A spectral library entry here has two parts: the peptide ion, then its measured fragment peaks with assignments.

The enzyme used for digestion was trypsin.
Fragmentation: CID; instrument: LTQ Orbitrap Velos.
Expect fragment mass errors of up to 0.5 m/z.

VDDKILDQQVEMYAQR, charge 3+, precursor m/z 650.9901
303.09/7 "y2"
374.19/23 "y3"
457.93/7
471.42/6
472.85/9
503.63/6
514.31/8
519.45/14 "b9-H2O²⁺"
528.39/33 "b9²⁺"
537.24/45 "y4"
538.27/13 "y4 13C"
563.87/27
567.55/8
568.49/12
569.36/9
571.39/7 "b5"
576.91/9 "y9²⁺"
577.92/41 "b10²⁺"
585.51/6
600.31/7
604.61/6
624.37/7
628.20/6
628.97/8
633.09/36
634.03/32
634.94/11
638.98/20
639.69/10
641.98/36
668.30/46 "y5"
669.32/13 "y5 13C"
684.38/24 "b6"
685.41/10 "b6 13C"
690.60/7
696.61/7
697.34/9
708.02/29 "b12²⁺"
747.45/7 "y12²⁺"
775.56/8
780.54/9 "b13-H2O²⁺"
789.55/19 "b13²⁺"
797.33/100 "y6"
798.37/34 "y6 13C"
799.43/17
800.54/6
803.38/8
806.09/11
825.03/14 "b14²⁺"
860.58/7
861.65/6
862.67/6
868.75/9
869.50/10
889.03/13 "b15²⁺"
896.38/28 "y7"
897.39/9 "y7 13C"
926.58/8 "y15²⁺"
927.40/11 "b8"
928.42/6 "b8 13C"
1041.45/6
1055.44/20 "b9"
1056.42/10 "b9 13C"
1154.53/9 "b10"
Match confidence: firm

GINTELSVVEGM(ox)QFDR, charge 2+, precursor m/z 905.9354
437.17/4 "y3"
497.27/6 "b5-H2O"
565.20/11 "y4"
610.33/10 "b6-H2O"
611.26/5
628.26/7 "b6"
648.26/5
665.11/6
683.29/8
697.38/6 "b7-H2O"
698.35/5
705.26/6
712.31/9 "y5"
715.34/5 "b7"
761.34/5
764.13/7
769.28/76 "y6"
770.21/9 "y6 13C"
778.40/7
779.40/9
782.49/4
796.35/24 "b8-H2O"
797.38/10 "b8-H2O 13C"
812.34/6
814.50/9
816.37/7
820.66/5
834.30/48
835.33/11
864.79/10
865.63/7
872.71/5
873.77/15
874.62/5
877.37/11 "y15²⁺"
878.50/12
879.43/5
880.31/24 "y7-H2O"
881.31/8
882.60/4
883.74/7
887.48/23
888.44/20
893.30/5
895.57/6
896.58/5
997.35/100 "y8"
998.38/20 "y8 13C"
1007.45/6
1024.39/15 "b10-H2O"
1025.49/9 "b10-H2O 13C"
1042.44/20 "b10"
1043.44/6 "b10 13C"
1096.40/27 "y9"
1097.38/8 "y9 13C"
1158.69/4
1183.44/57 "y10"
1184.54/11 "y10 13C"
1246.53/6 "b12"
1278.64/5 "y11-H2O"
1296.52/26 "y11"
1297.58/5 "y11 13C"
1521.61/6 "b14"
1636.69/5 "b15"
Match confidence: firm

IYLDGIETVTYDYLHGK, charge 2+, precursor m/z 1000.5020
341.24/15 "y3"
617.32/36 "y5"
675.42/21 "b6"
691.36/18
716.44/14
732.36/23 "y6"
733.40/20
748.53/20 "y13²⁺"
777.47/16
793.39/20
806.11/20 "y14²⁺"
850.51/14
853.70/17
854.72/17
855.53/16
857.62/15
862.66/59 "y15²⁺"
863.49/16
869.54/14
870.70/14
873.53/17
880.46/14
887.76/15
895.45/37 "y7"
896.34/26 "y7 13C"
903.70/15
932.84/17
941.26/16
943.57/17
944.63/19
957.72/15
960.97/21
967.74/19
968.68/24
969.71/26
971.45/19
978.53/21
982.30/28
983.38/74
984.33/41
986.71/22
989.75/20
1042.62/15
1095.48/54 "y9"
1096.54/26 "y9 13C"
1149.62/19
1184.20/20
1187.61/15
1196.71/77 "y10"
1197.65/41 "y10 13C"
1201.69/32
1241.37/14
1246.84/15
1262.75/31
1302.88/15
1307.75/21
1308.70/14
1325.60/100 "y11"
1326.60/52 "y11 13C"
1327.65/31
1495.80/19 "y13"
1496.81/17 "y13 13C"
1610.75/18 "y14"
1611.74/15 "y14 13C"
Match confidence: firm

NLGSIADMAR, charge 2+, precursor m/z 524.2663
183.13/3
185.12/6
200.10/20 "a2"
213.09/9
228.10/17 "b2"
285.10/4 "b3"
342.23/8
354.24/5 "b4-H2O"
372.22/8 "b4"
377.22/4 "y3"
399.25/8
408.49/3
409.27/3
410.37/4
414.51/10
422.24/3
423.39/5
427.34/4
438.29/4
450.39/5
455.30/10
456.35/4
458.35/3
459.41/3
460.34/3
467.31/26 "b5-H2O or y9²⁺"
468.30/4
472.35/3
474.42/4
485.32/7 "b5"
492.30/18 "y4"
493.39/3 "y4 13C"
496.29/7
503.44/5
505.53/9
506.49/29
507.39/7
510.26/5
511.34/4
512.36/12
515.05/61 "p-H2O²⁺"
515.78/8
539.29/5 "b6-NH3"
563.29/42 "y5"
592.30/26
593.35/8
629.67/3
655.59/4
670.59/3
671.60/5
673.41/4
676.33/25 "y6"
677.66/7
678.55/3
705.42/18
706.45/10
763.34/16 "y7"
802.42/11 "b8"
803.46/3
819.58/4
820.45/100 "y8"
834.46/26
835.45/13
943.49/5
Match confidence: firm